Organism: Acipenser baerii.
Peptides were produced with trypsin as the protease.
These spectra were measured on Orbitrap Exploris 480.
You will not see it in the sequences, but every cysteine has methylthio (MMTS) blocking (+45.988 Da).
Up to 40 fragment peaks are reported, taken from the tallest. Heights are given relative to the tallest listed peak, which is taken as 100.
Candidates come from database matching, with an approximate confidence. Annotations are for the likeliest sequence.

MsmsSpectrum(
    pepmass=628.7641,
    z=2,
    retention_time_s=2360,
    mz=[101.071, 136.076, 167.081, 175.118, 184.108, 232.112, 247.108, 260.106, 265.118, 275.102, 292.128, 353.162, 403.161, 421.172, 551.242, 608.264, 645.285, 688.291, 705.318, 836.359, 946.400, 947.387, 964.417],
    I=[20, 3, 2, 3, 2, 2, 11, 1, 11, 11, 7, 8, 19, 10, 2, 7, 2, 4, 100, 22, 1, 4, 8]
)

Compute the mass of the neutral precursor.
1255.514 Da. Working: subtract the proton mass 1.00728 from the m/z, then multiply by 2.

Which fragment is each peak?
705.318 -> y7 | 836.359 -> y8 | 101.071 -> imm. Q | 403.161 -> b3-H2O | 275.102 -> b2-H2O | 265.118 -> a2 | 421.172 -> b3 | 353.162 -> y7(2+) | 964.417 -> y9 | 608.264 -> y6 | 292.128 -> internal YQ | 688.291 -> y7-NH3 | 947.387 -> y9-NH3 | 136.076 -> imm. Y | 175.118 -> y1 | 551.242 -> y5 | 232.112 -> internal QM-CO | 260.106 -> internal QM

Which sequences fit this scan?
EYQMPGGCVAR 99%

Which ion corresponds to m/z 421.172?
m/z 421.172 represents b3, namely the first 3 residues (EYQ), charge 1+.

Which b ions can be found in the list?
b3.

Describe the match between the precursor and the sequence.
The calculated value is m/z 628.7647, and the resulting error is -0.9 ppm.

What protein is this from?
Guanylate cyclase (EOD39_8564, A0A662YZ26, Acipenser ruthenus), residues 2608 to 2618.